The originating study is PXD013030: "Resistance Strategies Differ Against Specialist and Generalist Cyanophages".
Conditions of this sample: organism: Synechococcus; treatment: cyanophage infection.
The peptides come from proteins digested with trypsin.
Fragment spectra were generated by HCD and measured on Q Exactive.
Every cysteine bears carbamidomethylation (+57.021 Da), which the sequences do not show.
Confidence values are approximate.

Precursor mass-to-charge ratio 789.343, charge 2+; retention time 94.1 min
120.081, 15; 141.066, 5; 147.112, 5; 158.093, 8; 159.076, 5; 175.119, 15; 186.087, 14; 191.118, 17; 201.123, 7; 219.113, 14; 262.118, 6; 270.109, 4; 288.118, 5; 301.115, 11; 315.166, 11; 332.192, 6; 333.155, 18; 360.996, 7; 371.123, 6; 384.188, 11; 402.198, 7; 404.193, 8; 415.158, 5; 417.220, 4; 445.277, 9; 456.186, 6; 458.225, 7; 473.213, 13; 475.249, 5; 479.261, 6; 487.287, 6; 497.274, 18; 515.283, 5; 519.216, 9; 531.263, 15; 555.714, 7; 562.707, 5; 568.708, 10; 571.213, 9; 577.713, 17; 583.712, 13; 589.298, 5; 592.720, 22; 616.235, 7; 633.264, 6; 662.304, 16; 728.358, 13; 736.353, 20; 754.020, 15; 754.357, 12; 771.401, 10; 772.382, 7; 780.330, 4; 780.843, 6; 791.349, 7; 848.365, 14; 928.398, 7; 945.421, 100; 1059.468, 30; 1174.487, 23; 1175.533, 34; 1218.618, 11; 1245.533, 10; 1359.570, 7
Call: AFNADNPGEMNQNR
Certainty: 0.99
Modifications: none
Molecular formula: C63H96N22O24S
Monoisotopic mass: 1576.6689 Da
Explained intensity: 53%
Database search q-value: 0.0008
Neutral mass: 1576.671 Da
Specificity: one end was not made by the enzyme
Residues whose order the peaks leave open: A1-F2, Q12-N13
Fragment ions: 120.081 [Imm-F] | 158.093 [y1-NH3] | 175.119 [y1] | 186.087 [internal-NA] | 191.118 [a2] | 219.113 [b2] | 262.118 [internal-FN] | 301.115 [internal-NAD] | 333.155 [b3] | 404.193 [b4] | 415.158 [internal-NADN] | 417.220 [y3] | 473.213 [y8^2] | 519.216 [b5] | 531.263 [y4] | 616.235 [b6-NH3] | 633.264 [b6] | 662.304 [y5] | 780.330 [precursor-H2O^2] | 791.349 [y6] | 848.365 [y7] | 928.398 [y8-NH3] | 945.421 [y8] | 1059.468 [y9] | 1174.487 [y10] | 1245.533 [y11] | 1359.570 [y12]